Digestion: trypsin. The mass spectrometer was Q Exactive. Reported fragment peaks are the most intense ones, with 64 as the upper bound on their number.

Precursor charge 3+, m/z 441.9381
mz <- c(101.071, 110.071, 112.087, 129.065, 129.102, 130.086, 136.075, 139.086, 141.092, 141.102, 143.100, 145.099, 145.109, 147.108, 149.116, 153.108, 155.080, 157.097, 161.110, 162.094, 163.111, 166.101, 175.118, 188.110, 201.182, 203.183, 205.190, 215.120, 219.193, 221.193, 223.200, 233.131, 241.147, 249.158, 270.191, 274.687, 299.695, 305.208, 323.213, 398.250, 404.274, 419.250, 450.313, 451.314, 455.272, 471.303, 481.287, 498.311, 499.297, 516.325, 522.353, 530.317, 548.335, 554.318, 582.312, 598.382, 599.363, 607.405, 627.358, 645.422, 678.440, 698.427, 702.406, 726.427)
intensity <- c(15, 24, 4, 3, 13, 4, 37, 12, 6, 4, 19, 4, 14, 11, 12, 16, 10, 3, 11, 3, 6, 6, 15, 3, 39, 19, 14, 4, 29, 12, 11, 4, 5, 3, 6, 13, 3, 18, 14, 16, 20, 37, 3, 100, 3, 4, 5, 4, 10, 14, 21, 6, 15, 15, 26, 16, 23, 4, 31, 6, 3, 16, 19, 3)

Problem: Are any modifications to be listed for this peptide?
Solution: Yes. Present: an iTRAQ 8-plex tag on K8.

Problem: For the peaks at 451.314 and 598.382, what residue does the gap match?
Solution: The gap equals 147.068 and corresponds to phenylalanine (F), which has a residue mass of 147.068.

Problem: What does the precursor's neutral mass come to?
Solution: 1322.792 Da, obtained as 3 × (m/z − 1.00728).

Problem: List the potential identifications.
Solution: {"RLQTQVFK[+304.2054]": 0.99}

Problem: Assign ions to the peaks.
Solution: 451.314: y1 | 627.358: b5 | 599.363: a5 | 398.250: b3 | 698.427: a6 | 598.382: y2 | 101.071: Q immonium | 499.297: b4 | 270.191: b2 | 241.147: b4-H2O++ | 481.287: b4-H2O | 112.087: R-NH3 immonium | 471.303: a4 | 726.427: b6 | 299.695: y2++ | 455.272: y5-NH3++